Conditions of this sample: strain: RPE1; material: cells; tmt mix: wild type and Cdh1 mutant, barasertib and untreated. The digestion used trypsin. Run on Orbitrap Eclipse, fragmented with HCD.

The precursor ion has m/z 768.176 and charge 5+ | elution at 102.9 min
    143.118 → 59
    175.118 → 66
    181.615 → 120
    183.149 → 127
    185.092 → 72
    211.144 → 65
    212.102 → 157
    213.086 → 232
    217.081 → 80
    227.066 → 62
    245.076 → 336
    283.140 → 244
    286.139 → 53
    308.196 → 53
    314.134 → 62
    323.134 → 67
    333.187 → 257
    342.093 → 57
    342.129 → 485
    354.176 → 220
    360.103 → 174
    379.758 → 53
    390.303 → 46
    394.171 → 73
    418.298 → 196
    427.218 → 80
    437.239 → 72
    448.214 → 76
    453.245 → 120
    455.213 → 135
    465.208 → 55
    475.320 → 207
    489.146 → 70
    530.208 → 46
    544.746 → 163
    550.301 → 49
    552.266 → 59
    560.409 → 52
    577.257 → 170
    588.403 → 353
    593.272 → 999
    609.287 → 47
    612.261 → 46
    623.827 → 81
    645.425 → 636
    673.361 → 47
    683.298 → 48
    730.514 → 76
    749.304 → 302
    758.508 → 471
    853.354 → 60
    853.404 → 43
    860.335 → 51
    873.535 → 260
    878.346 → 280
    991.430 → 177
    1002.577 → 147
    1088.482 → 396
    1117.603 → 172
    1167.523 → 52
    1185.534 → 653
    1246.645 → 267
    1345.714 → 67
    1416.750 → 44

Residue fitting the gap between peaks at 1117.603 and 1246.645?
The residue mass of glutamate (E) is 129.043, which matches the gap of 129.042.

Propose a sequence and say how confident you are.
#1 (+304.21)-LGLGIDEDEVAAEEPNAAVPDEIPPLEGDEDASR, 99%

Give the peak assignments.
y1 (175.118), y3 (333.187), y4 (448.214), y5 (577.257), y7 (749.304), y8 (878.346), y9 (991.430), y10 (1088.482), y10++ (544.746), y11 (1185.534), y11++ (593.272), b1 (418.298), b2 (475.320), b3 (588.403), b4 (645.425), b5 (758.508), b6 (873.535), b7 (1002.577), b8 (1117.603), b9 (1246.645), b10 (1345.714), b11 (1416.750), y8-H2O (860.335), y11-H2O (1167.523), a1 (390.303), a3 (560.409), a5 (730.514), internal IP-CO (183.149), internal PD-CO (185.092), internal IP (211.144), internal PN (212.102), internal PD (213.086), internal DE-CO (217.081), internal DE-H2O (227.066), internal DE (245.076), internal PNA (283.140), internal GID (286.139), internal IPP (308.196), internal DED-H2O (342.093), internal PDE (342.129), internal PNAA (354.176), internal DED (360.103), internal EIPP (437.239), internal PNAAV (453.245), internal PDEI (455.213), internal DEDE (489.146), internal PNAAVP (550.301), internal PDEIP (552.266), internal PPLEGD (609.287)

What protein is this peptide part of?
Heat shock protein HSP 90-beta (HSP90AB1, P08238), residues 686 to 719.